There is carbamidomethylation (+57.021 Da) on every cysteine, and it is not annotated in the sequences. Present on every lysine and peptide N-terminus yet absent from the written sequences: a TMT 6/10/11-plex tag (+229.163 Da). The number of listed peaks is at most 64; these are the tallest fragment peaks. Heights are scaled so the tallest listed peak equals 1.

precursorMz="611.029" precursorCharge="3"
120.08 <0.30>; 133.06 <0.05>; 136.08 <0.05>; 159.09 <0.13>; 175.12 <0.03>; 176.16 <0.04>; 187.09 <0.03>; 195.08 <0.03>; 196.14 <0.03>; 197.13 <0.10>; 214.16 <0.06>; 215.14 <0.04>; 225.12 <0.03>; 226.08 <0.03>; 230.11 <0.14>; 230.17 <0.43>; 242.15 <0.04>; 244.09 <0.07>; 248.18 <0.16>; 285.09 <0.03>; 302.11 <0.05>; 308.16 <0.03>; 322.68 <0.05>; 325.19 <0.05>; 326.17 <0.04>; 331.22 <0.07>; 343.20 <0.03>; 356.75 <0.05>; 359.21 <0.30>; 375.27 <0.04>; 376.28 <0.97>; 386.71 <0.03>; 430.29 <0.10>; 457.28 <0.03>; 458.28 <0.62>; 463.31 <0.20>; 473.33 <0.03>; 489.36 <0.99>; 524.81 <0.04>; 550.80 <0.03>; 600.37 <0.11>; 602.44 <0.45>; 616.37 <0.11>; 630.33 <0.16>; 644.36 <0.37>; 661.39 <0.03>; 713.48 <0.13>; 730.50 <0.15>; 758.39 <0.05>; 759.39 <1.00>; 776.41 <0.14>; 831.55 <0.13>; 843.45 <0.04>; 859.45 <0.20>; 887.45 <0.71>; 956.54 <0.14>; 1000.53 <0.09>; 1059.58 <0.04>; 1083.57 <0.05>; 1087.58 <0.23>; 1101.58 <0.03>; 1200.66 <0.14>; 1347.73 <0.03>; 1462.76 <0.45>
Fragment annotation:
* 376.28 = y1
* 489.36 = y2
* 602.44 = y3
* 730.50 = y4
* 831.55 = y5
* 359.21 = b1
* 458.28 = b2
* 644.36 = b3
* 759.39 = b4
* 887.45 = b5
* 1000.53 = b6
* 1101.58 = b7
* 713.48 = y4-NH3
* 1083.57 = b7-H2O
* 331.22 = a1
* 430.29 = a2
* 616.37 = a3
* 859.45 = a5
* 197.13 = int. LT-H2O
* 214.16 = int. QL-CO
* 215.14 = int. LT
* 230.11 = int. TQ
* 242.15 = int. QL
* 244.09 = int. DQ
* 302.11 = int. WD
* 325.19 = int. QLT-H2O
* 343.20 = int. QLT
* 159.09 = W immonium
* 230.17 = whole tag
Match: EVWDQLTQLLK
Probability: 99%
PTMs: only the fixed ones
Elemental formula: C79[13C]8H141N17[15N]2O23
Calculated mass: 1830.0657 Da
Matched intensity: 72%
Bonds covered: 10 of 10
Precursor neutral mass: 1830.065 Da
Order not shown by the fragments: none

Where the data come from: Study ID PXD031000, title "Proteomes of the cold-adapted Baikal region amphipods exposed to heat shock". The sample: organism: Eulimnogammarus cyaneus; material: whole body; mixed conditions: heat shock (24.6 °C, 24 h), control 6 °C before and after exposition, pooled reference. The proteins had been digested by trypsin. The instrument used was Q Exactive. Fragments with a clear isotope pattern were recalculated as singly charged ions.